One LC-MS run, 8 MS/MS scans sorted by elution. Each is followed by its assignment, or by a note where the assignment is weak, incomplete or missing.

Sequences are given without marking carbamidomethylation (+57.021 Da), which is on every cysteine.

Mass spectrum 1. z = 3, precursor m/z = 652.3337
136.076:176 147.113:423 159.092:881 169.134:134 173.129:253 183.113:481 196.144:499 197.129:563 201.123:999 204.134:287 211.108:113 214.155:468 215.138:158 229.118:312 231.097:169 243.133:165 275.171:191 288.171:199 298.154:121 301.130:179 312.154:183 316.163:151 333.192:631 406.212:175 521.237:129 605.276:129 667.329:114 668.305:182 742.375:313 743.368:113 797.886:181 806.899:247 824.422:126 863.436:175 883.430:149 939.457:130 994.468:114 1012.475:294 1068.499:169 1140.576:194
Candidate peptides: {"EVIETELKESKFDMAGK via the M+1 peak": 0.99}
Modified residues: none | Formula: C85H140N20O30S | Calculated mass: 1952.9765 Da | Share of listed intensity explained: 47% | Taxon: Dreissena polymorpha | Stretches of unproven order: E1-V2, T5-L7, S10-K11
Assignments:
147.11 → y1
204.13 → y2
275.17 → y3
406.21 → y4
521.24 → y5
668.31 → y6
883.43 → y8
1012.48 → y9
1140.58 → y10
742.38 → y13^2+
806.90 → y14^2+
863.44 → y15^2+
229.12 → b2
994.47 → y9-18
797.89 → y14-18^2+
211.11 → b2-18
201.12 → a2
215.14 → IE-28 internal
231.10 → ET internal
243.13 → IE internal

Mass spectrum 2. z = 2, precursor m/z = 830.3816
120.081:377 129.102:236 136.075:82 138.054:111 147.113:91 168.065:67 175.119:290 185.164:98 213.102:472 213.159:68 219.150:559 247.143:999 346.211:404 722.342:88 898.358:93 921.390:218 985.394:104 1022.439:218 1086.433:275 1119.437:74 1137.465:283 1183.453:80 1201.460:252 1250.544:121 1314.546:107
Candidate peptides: not identified

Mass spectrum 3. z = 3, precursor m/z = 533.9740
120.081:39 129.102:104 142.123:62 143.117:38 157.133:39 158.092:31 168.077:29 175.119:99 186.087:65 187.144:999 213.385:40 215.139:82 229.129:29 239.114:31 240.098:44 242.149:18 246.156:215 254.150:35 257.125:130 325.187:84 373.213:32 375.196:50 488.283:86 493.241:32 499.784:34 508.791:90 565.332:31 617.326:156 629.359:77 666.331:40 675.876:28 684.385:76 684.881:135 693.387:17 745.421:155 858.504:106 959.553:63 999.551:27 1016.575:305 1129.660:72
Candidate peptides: no peptide assigned

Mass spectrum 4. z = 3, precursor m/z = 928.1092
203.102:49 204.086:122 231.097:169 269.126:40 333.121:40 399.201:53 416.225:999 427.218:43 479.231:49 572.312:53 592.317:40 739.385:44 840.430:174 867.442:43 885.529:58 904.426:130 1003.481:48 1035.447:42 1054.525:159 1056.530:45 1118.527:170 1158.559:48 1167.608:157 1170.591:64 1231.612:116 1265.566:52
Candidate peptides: {"TEITYNKDGDQWVIDVGM[Oxidation]QGVPGSR via the M+1 peak": 0.90}
Modified residues: oxidation on M18 | Formula: C119H185N33O42S | Calculated mass: 2780.3076 Da | Share of listed intensity explained: 80% | Taxon: Dreissena polymorpha | Stretches of unproven order: T1-E2, I3-Q11, W12-V13, G17-Q19, G20-V21, P22-R25
Assignments:
416.23 → y4
572.31 → y6
904.43 → y9
1003.48 → y10
1118.53 → y11
1231.61 → y12
231.10 → b2
1265.57 → b11
399.20 → y4-17
840.43 → y9-64
1054.53 → y11-64
1167.61 → y12-64
427.22 → b4-18
203.10 → a2
333.12 → GM[Oxidation]Q internal

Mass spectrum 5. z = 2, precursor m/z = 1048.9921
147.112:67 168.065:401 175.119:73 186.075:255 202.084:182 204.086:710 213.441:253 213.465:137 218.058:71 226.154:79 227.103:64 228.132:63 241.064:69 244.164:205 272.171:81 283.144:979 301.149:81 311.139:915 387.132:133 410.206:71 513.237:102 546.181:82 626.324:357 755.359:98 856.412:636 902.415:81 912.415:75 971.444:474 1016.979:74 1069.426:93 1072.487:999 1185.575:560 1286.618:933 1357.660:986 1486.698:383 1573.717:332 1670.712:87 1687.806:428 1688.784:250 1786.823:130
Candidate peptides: {"FYVNSEATLTDTELD[Dehydrated]GSPR": 0.60, "FYVNSEATLTDTELDGS[Dehydrated]PR": 0.25}
Taxon: Dreissena polymorpha
Assignments, taking the likeliest candidate:
175.12 → y1
272.17 → y2
513.24 → y5
626.32 → y6
755.36 → y7
856.41 → y8
971.44 → y9
1072.49 → y10
1185.58 → y11
1286.62 → y12
1357.66 → y13
1486.70 → y14
1573.72 → y15
1786.82 → y17
311.14 → b2
410.21 → b3
912.42 → b8
283.14 → a2
202.08 → NS internal
301.15 → VNS internal

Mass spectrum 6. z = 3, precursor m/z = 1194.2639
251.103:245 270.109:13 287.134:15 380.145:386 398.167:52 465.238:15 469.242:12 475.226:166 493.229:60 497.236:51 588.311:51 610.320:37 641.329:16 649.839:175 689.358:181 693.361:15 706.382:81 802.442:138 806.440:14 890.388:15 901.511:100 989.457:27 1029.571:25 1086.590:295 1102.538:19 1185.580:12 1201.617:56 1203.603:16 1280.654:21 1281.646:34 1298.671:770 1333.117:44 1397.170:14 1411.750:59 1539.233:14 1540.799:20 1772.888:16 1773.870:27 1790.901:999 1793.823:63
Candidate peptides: unidentified

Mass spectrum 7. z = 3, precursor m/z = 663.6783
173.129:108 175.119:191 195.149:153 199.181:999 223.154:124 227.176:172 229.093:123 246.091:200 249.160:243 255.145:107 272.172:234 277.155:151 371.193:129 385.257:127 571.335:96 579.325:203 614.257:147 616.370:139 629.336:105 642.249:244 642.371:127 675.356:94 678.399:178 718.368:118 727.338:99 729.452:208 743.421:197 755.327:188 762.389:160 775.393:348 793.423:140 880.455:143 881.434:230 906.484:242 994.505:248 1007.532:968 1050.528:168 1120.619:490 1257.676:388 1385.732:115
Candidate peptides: {"IIGGMMQHITYTAWLPR via the M+1 peak": 0.99}
Modified residues: none | Formula: C91H142N24O22S2 | Calculated mass: 1987.0172 Da | Share of listed intensity explained: 56% | Stretches of unproven order: G3-M6
Assignments:
175.12 → y1
272.17 → y2
385.26 → y3
571.34 → y4
642.37 → y5
743.42 → y6
906.48 → y7
1007.53 → y8
1120.62 → y9
1257.68 → y10
629.34 → y10^2+
1385.73 → y11
881.43 → y15^2+
227.18 → b2
255.15 → y2-17
199.18 → a2
246.09 → GGM internal

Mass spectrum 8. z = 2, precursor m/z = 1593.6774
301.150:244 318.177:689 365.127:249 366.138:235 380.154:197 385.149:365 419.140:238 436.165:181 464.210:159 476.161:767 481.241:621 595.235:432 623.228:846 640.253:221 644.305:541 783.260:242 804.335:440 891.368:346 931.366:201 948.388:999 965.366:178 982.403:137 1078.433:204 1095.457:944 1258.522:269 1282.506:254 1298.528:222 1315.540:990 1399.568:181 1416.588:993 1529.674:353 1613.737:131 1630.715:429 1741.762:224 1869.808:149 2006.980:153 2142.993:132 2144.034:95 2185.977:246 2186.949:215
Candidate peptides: {"QFCGFCSLGN[Deamidated]QQQTLTGYFGSCYYNGK": 0.45, "QFCGFCSLGNQQQTLTGYFGSCYYNGK via the M+1 peak": 0.20, "QFCGFCSLGNQ[Deamidated]QQTLTGYFGSCYYNGK": 0.20}
Taxon: Dreissena polymorpha
Assignments, taking the likeliest candidate:
318.18 → y3
481.24 → y4
644.31 → y5
804.34 → y6
891.37 → y7
948.39 → y8
1095.46 → y9
1258.52 → y10
1315.54 → y11
1416.59 → y12
1529.67 → y13
1630.72 → y14
2186.95 → y19
436.17 → b3
640.25 → b5
301.15 → y3-17
464.21 → y4-17
931.37 → y8-17
1078.43 → y9-17
1399.57 → y12-17
1741.76 → y15-17
1869.81 → y16-17
419.14 → b3-17
476.16 → b4-17
623.23 → b5-17
783.26 → b6-17
1282.51 → b11-18
365.13 → FCG internal

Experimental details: Source species: Dreissena polymorpha. Proteolysis: trypsin. Measurements were performed with Q Exactive HF as the instrument.